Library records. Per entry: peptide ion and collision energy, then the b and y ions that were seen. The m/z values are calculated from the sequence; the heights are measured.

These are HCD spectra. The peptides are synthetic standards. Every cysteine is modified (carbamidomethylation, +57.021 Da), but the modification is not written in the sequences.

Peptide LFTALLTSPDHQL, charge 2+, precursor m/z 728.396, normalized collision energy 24
	260.1605: 30 y2
	261.1598: 330 b2
	362.2074: 210 b3
	397.2194: 90 y3
	433.2445: 300 b4
	546.3286: 460 b5
	598.3195: 100 y11^2
	598.8192: 30 b11^2
	609.2991: 639 y5
	659.4127: 260 b6
	662.8484: 80 b12^2
	671.8537: 20 y12^2
	696.3311: 669 y6
	760.4603: 110 b7
	797.3788: 999 y7
	847.4924: 40 b8
	910.4629: 699 y8
	1023.5469: 280 y9
	1094.5841: 160 y10
	1195.6317: 280 y11
	1196.6310: 120 b11
	1342.7002: 20 y12

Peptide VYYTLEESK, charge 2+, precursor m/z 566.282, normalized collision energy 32
	147.1128: 30 y1
	234.1448: 150 y2
	263.1390: 290 b2
	363.1874: 130 y3
	426.2024: 30 b3
	492.2300: 160 y4
	605.3141: 200 y5
	706.3618: 420 y6
	869.4251: 999 y7
	1032.4884: 250 y8

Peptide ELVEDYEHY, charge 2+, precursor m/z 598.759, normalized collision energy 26
	182.0812: 10 y1
	243.1339: 370 b2
	319.1401: 150 y2
	342.2024: 60 b3
	428.1614: 20 y6^2
	448.1827: 80 y3
	471.2449: 10 b4
	477.6956: 200 y7^2
	534.2377: 20 y8^2
	611.2460: 190 y4
	726.2729: 559 y5
	855.3156: 999 y6
	954.3840: 659 y7
	1067.4680: 20 y8

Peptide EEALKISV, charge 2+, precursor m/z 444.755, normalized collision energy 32
	118.0863: 519 y1
	205.1183: 669 y2
	259.0925: 220 b2
	315.7129: 40 y6^2
	318.2024: 100 y3
	330.1296: 100 b3
	443.2137: 30 b4
	446.2973: 999 y4
	559.3813: 420 y5
	630.4185: 370 y6
	684.3926: 50 b6
	771.4247: 50 b7

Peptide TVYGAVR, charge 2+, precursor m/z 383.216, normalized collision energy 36
	175.1190: 470 y1
	201.1234: 140 b2
	274.1874: 40 y2
	345.2245: 60 y3
	402.2459: 470 y4
	565.3093: 999 y5
	664.3777: 40 y6

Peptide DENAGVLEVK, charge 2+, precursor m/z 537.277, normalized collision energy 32
	147.1128: 230 y1
	245.0768: 779 b2
	246.1812: 450 y2
	358.2211: 30 y7^2
	359.1198: 430 b3
	375.2238: 220 y3
	430.1569: 130 b4
	487.1783: 40 b5
	488.3079: 509 y4
	586.2467: 20 b6
	587.3763: 160 y5
	644.3978: 999 y6
	715.4349: 470 y7
	829.4778: 639 y8

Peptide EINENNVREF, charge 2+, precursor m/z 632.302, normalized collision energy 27
	166.0863: 80 y1
	243.1339: 170 b2
	295.1288: 30 y2
	357.1768: 70 b3
	451.2299: 500 y3
	454.2170: 20 y7^2
	486.2195: 40 b4
	511.2385: 120 y8^2
	549.7623: 20 b9^2
	550.2984: 250 y4
	567.7805: 30 y9^2
	600.2624: 20 b5
	664.3413: 300 y5
	714.3053: 20 b6
	778.3842: 659 y6
	813.3737: 20 b7
	907.4268: 370 y7
	969.4749: 50 b8
	1021.4697: 999 y8
	1098.5175: 20 b9

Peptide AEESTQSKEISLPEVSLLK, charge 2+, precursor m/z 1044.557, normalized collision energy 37
	147.1128: 559 y1
	201.0870: 999 b2
	260.1969: 619 y2
	330.1296: 480 b3
	373.2809: 220 y3
	417.1616: 200 b4
	460.3130: 569 y4
	518.2093: 100 b5
	559.3813: 250 y5
	646.2679: 160 b6
	733.2999: 130 b7
	785.4767: 909 y7
	861.3948: 130 b8
	898.5608: 160 y8
	985.5928: 270 y9
	990.4374: 490 b9
	1098.6769: 170 y10
	1103.5215: 250 b10
	1190.5536: 210 b11
	1227.7195: 120 y11
	1303.6376: 270 b12
	1355.8145: 90 y12
	1442.8464: 130 y13

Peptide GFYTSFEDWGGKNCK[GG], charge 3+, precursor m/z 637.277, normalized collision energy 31
	205.0972: 400 b2
	261.1557: 509 y1
	368.1605: 170 b3
	421.1864: 150 y2
	482.2269: 190 y7^2
	535.2293: 160 y3
	539.7404: 90 y8^2
	663.3243: 100 y4
	677.7959: 110 y10^2
	720.3458: 390 y5
	721.3119: 420 y11^2
	771.8357: 440 y12^2
	777.3672: 999 y6
	853.3674: 170 y13^2
	963.4465: 390 y7
	1078.4735: 480 y8
	1207.5160: 130 y9

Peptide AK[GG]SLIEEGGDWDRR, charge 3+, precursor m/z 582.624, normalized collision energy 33
	166.1137: 60 y2^2
	175.1190: 50 y1
	314.1823: 40 b2
	316.6668: 60 y4^2
	331.2201: 120 y2
	401.2143: 20 b3
	431.2017: 60 y7^2
	495.7230: 60 y8^2
	560.2443: 80 y9^2
	616.7864: 150 y10^2
	632.3263: 50 y4
	673.3284: 170 y11^2
	708.3255: 50 b12^2
	716.8444: 999 y12^2
	837.9133: 40 y13^2
	861.3962: 10 y7

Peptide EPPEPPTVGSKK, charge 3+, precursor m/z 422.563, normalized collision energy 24
	147.1128: 30 y1
	210.1343: 20 y4^2
	227.1026: 400 b2
	259.6685: 30 y5^2
	324.1554: 30 b3
	358.7187: 50 y7^2
	362.2398: 10 y3
	407.2451: 999 y8^2
	419.2613: 130 y4
	471.7664: 20 y9^2
	518.3297: 70 y5
	520.2928: 709 y10^2
	550.2507: 10 b5
	568.8192: 20 y11^2
	619.3774: 30 y6
	716.4301: 70 y7
	813.4828: 410 y8
	942.5255: 10 y9